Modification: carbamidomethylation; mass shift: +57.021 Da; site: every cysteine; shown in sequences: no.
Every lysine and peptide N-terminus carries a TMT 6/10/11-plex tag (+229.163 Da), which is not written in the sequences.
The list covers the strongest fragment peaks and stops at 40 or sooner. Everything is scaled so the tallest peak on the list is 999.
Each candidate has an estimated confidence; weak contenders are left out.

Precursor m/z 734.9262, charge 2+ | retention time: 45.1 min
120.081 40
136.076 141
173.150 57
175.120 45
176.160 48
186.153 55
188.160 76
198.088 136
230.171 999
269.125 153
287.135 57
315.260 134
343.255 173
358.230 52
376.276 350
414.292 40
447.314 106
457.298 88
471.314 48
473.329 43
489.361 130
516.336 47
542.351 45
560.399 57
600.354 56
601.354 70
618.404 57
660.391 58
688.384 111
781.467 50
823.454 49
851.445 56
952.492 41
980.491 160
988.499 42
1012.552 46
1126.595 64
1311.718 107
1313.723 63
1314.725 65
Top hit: LNSGSYELK (confidence 99%)
PTMs: only the fixed ones; Formula: C60[13C]8H111N13[15N]2O20; Calculated mass: 1467.8339 Da; Precursor error: +2.7 ppm; Bond coverage: 7 of 8; Protein: Titin (Ttn, A2ASS6); Protein's organism: Mus musculus; Order taken from the database: S3-G4
Marked peaks:
  136.08 Y immonium
  230.17 intact tag
  315.26 a1
  343.26 b1
  376.28 y1
  457.30 b2
  489.36 y2
  516.34 a3
  601.35 b4
  618.40 y3
  660.39 a5
  688.38 b5
  781.47 y4
  823.45 a6
  851.45 b6
  952.49 a7
  980.49 b7
  1012.55 y7
  1126.60 y8

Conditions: Organism: Mus musculus. Gastrocnemius or tibialis anterior lysed in SDC, trypsin digested, TMT 10-plex labeled, high-pH fractionated into 12 fractions; nanoLC (EASY-nLC 1000, C18, 90 min gradient) on Q Exactive HF, HCD. Experimental condition: material: skeletal muscle. Proteins were cut into peptides with trypsin. MS/MS acquired on Q Exactive HF.